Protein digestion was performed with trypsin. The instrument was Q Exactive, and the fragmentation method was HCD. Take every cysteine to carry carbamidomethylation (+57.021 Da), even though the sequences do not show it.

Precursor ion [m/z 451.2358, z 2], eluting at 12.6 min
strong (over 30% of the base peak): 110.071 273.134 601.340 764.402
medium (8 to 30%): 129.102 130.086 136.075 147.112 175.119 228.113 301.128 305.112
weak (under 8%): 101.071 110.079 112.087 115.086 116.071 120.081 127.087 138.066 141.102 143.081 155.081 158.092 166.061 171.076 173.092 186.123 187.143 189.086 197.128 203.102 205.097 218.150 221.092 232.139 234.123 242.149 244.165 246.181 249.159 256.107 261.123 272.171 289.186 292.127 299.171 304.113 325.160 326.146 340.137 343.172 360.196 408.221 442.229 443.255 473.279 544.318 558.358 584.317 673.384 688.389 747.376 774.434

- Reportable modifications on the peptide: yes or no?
  No.

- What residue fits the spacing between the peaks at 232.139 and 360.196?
  Delta = 128.057; match: glutamine (Q) (residue mass 128.059).

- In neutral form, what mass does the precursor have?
  Neutral mass: 900.457 Da; formula: (m/z − 1.00728) × 2.

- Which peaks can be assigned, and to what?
  imm(Q) 101.071, imm(H) 110.071, imm(R-NH3) 112.087, imm(Y) 136.075, y1-NH3 158.092, y1 175.119, int YG 221.092, y2 232.139, int LQ 242.149, a2 273.134, int YGA 292.127, int LQG 299.171, b2 301.128, b3-H2O 340.137, y3-NH3 343.172, y3 360.196, precursor-H2O^2 442.229, y4 473.279, y5 544.318, y6-NH3 584.317, y6 601.340, y7-NH3 747.376, y7 764.402

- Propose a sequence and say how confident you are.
  HYGALQGR [confident, 99%]

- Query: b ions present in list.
  b2.